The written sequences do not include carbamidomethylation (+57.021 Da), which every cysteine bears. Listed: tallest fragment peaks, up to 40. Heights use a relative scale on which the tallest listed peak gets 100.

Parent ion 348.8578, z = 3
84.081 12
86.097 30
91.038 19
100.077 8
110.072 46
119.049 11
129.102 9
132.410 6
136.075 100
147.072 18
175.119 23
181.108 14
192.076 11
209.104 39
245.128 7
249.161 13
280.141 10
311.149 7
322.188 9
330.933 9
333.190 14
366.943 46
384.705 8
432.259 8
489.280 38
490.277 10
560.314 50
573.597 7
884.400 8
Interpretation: YIAHAGVASR
Posterior probability: 99%
Other contenders: none
Elemental formula: C46H73N15O13; Error: +0.3 ppm; Explained intensity: 70%; Cleavages seen: 6 of 9; Source protein: Pseudouridine synthase (rluB, A0A0H2ZM97); Position in protein: 6-15; Protein's organism: Streptococcus pneumoniae; Order not fixed by the main ion series: Y1-I2, A3-H4, A8-S9
Explained peaks:
Y immonium	136.08
y6	560.31
H immonium	110.07
internal AH	209.10
y5	489.28
L/I immonium	86.10
y1	175.12
y3	333.19
internal AH-CO	181.11
a2	249.16
internal AHA	280.14
internal IAH	322.19
y8++	384.71
y4	432.26
y2-NH3	245.13

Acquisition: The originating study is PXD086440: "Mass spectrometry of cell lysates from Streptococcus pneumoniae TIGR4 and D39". The study's record names Streptococcus pneumoniae TIGR4 and Streptococcus pneumoniae D39. Filtered lysates separated on Superdex 75 SEC; fractions 4-5 concentrated (10 kDa cutoff), run on 12% SDS-PAGE, Coomassie-stained bands excised and trypsin-digested; LC-MS/MS on Q Exactive HF. Peptides were produced with trypsin as the protease. Spectrometer: Q Exactive HF.